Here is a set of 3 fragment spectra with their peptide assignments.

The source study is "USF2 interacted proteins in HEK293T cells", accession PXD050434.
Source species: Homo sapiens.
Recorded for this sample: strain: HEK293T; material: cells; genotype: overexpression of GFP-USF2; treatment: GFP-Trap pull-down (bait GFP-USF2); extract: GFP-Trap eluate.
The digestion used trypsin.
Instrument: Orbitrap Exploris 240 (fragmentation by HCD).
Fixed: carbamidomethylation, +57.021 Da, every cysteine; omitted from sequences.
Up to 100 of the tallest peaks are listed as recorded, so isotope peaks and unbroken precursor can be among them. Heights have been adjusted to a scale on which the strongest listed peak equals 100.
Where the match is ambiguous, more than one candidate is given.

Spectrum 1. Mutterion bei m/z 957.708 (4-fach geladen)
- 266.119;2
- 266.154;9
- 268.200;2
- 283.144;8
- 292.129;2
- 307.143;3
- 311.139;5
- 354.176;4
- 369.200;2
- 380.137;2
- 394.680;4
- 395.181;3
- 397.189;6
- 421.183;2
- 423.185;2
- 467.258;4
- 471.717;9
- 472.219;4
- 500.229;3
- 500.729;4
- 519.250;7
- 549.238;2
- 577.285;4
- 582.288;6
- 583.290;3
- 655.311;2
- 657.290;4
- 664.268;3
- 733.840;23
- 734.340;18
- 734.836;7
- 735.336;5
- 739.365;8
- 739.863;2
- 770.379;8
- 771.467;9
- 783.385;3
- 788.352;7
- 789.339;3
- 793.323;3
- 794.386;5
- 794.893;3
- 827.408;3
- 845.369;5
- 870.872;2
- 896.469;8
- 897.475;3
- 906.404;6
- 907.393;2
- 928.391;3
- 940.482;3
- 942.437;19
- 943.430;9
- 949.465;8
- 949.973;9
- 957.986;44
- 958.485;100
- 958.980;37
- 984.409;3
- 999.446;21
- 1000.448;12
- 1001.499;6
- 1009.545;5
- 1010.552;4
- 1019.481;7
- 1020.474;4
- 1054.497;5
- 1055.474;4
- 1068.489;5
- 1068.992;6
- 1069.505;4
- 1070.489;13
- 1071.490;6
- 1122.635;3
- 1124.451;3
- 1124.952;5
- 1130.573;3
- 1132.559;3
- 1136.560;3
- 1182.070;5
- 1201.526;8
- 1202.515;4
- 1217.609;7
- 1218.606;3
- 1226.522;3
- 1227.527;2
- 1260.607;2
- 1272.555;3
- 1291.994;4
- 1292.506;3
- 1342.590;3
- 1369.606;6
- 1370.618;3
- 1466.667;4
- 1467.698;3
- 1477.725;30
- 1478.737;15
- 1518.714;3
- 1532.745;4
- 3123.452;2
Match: ILPQQLDSIQGNAGGPKPGSGEGCPPAMAGPGPGDQESR
Assignment confidence: 90%
Theoretical neutral mass: 3826.8003 Da; Explained intensity: 30%; Bonds covered: 10 of 38; Organism: Homo sapiens
Peaks accounted for: y4 519.250, y7 788.352, y7^2 394.680, y8 845.369, y8^2 423.185, y9 942.437, y9^2 471.717, y10 999.446, y10^2 500.229, y11 1070.489, y12 1201.526, y13 1272.555, y14 1369.606, y15 1466.667, y15^2 733.840, PQQ internal 354.176, PPAM internal 397.189, LPQQ internal 467.258, PQQLD internal 582.288, y7^2+i 395.181, y9^2+i 472.219, PQQLD internal+i 583.290, y15^2+i 734.340, y15^2+2i 734.836, y15^2+3i 735.336, y10+i 1000.448, y11+i 1071.490, y14+i 1370.618

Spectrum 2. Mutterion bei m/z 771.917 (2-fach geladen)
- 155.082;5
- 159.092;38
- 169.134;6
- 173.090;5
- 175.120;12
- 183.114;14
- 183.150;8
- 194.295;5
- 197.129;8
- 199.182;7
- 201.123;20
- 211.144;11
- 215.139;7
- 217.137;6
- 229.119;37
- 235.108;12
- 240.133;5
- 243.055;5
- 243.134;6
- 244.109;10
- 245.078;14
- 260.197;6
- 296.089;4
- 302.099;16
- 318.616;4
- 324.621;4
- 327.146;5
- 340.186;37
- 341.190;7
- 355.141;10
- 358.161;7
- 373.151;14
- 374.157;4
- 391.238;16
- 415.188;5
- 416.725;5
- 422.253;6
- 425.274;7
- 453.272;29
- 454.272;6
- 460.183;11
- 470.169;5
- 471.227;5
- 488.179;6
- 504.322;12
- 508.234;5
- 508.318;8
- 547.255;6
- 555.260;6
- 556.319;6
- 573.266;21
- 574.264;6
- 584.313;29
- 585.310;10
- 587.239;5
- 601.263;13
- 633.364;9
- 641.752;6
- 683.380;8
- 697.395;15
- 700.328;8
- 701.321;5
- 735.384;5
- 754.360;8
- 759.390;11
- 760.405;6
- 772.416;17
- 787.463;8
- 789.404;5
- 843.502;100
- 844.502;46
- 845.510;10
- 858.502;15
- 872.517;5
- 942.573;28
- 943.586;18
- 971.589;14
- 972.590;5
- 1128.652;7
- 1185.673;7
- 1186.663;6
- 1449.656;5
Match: LDEGWVPLEIMIK
Assignment confidence: 99%
Theoretical neutral mass: 1541.8164 Da; Explained intensity: 61%; Bonds covered: 9 of 12; Organism: Homo sapiens
Peaks accounted for: y2 260.197, y3 391.238, y4 504.322, y5 633.364, y7 843.502, y7^2 422.253, y8 942.573, y9 1128.652, y10 1185.673, b2 229.119, b3 358.161, b4 415.188, b5 601.263, b6 700.328, y9-17^2 556.319, a2 201.123, a5 573.266, DEG internal 302.099, PLE internal 340.186, EGW-18 internal 355.141, EGW internal 373.151, PLEI internal 453.272, DEGW internal 488.179, PLEIM internal 584.313, PLEIMI internal 697.395, immonium W 159.092, PLE internal+i 341.190, EGW internal+i 374.157, PLEI internal+i 454.272, a5+i 574.264, y7+i 844.502, y7+2i 845.510

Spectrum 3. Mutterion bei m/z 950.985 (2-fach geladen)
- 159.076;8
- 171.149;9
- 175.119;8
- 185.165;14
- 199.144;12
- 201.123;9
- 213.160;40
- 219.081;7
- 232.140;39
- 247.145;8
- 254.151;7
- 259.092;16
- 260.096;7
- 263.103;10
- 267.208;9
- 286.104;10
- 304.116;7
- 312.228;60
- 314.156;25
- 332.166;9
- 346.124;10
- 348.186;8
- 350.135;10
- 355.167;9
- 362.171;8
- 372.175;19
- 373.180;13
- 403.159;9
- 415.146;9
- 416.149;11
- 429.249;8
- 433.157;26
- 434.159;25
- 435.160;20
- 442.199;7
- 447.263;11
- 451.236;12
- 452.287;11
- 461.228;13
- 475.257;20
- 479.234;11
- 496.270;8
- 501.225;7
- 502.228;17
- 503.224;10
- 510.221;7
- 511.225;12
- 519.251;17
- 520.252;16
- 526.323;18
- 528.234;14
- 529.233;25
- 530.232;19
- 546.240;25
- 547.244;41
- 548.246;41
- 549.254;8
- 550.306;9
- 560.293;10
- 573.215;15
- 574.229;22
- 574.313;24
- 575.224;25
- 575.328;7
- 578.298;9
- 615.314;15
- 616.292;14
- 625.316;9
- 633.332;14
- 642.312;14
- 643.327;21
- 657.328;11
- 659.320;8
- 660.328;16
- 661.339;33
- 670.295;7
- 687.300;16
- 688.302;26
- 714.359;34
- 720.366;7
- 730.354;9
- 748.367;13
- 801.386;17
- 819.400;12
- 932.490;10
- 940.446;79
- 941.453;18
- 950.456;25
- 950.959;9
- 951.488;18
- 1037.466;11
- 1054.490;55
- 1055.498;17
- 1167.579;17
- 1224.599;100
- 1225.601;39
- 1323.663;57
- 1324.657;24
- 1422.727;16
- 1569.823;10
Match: MSIFVVGINPEGPAAADGR
Assignment confidence: 99%
Theoretical neutral mass: 1899.9513 Da; Explained intensity: 36%; Bonds covered: 12 of 18; Organism: Homo sapiens
Peaks accounted for: y1 175.119, y2 232.140, y7 657.328, y8 714.359, y10 940.446, y11 1054.490, y12 1167.579, y13 1224.599, y14 1323.663, y15 1422.727, y16 1569.823, b2 219.081, b3 332.166, b4 479.234, b5 578.298, y11-17 1037.466, b3-18 314.156, b4-18 461.228, b5-18 560.293, a4 451.236, a5 550.306, SIFV internal 447.263, y10+i 941.453, y11+i 1055.498, y13+i 1225.601, y14+i 1324.657